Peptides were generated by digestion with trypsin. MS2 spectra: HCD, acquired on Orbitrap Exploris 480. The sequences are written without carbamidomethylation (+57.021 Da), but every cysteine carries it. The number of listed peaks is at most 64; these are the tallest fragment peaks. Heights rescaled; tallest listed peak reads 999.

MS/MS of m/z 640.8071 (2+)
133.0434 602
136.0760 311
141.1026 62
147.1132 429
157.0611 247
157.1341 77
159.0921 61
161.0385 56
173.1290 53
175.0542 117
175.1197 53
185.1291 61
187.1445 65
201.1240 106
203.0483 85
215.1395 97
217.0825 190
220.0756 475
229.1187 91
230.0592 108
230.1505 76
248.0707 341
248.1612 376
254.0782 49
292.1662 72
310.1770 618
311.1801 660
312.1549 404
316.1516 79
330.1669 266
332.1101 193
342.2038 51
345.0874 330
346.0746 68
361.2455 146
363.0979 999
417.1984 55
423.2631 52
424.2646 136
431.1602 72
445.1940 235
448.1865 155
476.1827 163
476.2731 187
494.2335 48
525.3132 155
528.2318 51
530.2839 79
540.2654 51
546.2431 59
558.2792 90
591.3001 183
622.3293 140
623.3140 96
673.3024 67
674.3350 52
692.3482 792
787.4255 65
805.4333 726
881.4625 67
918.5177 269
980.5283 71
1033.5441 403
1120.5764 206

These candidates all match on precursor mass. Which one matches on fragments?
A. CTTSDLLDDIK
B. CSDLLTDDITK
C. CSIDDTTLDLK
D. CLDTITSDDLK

Answer: B, CSDLLTDDITK.

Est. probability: 99%
Annotation:
- 363.0979: b3
- 692.3482: y6
- 805.4333: y7
- 133.0434: a1
- 220.0756: a2
- 147.1132: y1
- 312.1549: LTD-H2O internal
- 1033.5441: y9
- 248.1612: y2
- 248.0707: b2
- 345.0874: b3-H2O
- 918.5177: y8
- 330.1669: LTD internal
- 445.1940: LTDD internal
- 1120.5764: y10
- 332.1101: TDD internal
- 217.0825: TD internal
- 476.2731: y4
- 591.3001: y5
- 476.1827: b4
- 448.1865: a4
- 361.2455: y3
- 230.0592: b2-H2O
- 201.1240: DL-CO internal
- 215.1395: LT internal
- 229.1187: DL internal
- 316.1516: SDL internal
- 230.1505: y2-H2O
- 187.1445: LT-CO internal
- 787.4255: y7-H2O
- 674.3350: y6-H2O
- 342.2038: DLL internal